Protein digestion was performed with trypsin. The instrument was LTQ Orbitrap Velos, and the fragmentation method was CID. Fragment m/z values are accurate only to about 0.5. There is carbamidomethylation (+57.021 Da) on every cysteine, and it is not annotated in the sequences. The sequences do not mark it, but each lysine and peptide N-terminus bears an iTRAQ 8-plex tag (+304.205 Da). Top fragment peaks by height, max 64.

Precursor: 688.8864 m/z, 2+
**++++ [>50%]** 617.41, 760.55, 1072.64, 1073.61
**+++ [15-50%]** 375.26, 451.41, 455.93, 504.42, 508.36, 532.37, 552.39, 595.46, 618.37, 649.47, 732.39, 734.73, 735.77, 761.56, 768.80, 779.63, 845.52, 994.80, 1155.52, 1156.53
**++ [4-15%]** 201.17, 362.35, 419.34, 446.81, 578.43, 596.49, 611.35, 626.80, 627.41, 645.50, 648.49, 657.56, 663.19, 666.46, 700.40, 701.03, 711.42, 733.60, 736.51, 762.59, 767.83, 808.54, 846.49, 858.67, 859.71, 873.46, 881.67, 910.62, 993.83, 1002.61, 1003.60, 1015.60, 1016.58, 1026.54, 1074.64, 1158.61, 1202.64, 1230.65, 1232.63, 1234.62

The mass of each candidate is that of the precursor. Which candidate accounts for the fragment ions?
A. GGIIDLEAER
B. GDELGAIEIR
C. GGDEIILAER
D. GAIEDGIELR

Choose A, GGIIDLEAER. Match counts for b and y ions: 16 for A, 4 for B, 9 for C and 4 for D.

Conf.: 0.99
Interpreted peaks: 375.26 -> y3, 617.41 -> y5, 732.39 -> y6, 845.52 -> y7, 1015.60 -> y9, 508.36 -> y9++, 362.35 -> b1, 419.34 -> b2, 532.37 -> b3, 645.50 -> b4, 760.55 -> b5, 873.46 -> b6, 1002.61 -> b7, 1202.64 -> b9, 627.41 -> b4-H2O, 504.42 -> a3, 618.37 -> y5 M+1, 761.56 -> b5 M+1, 846.49 -> y7 M+1, 1003.60 -> b7 M+1, 1016.58 -> y9 M+1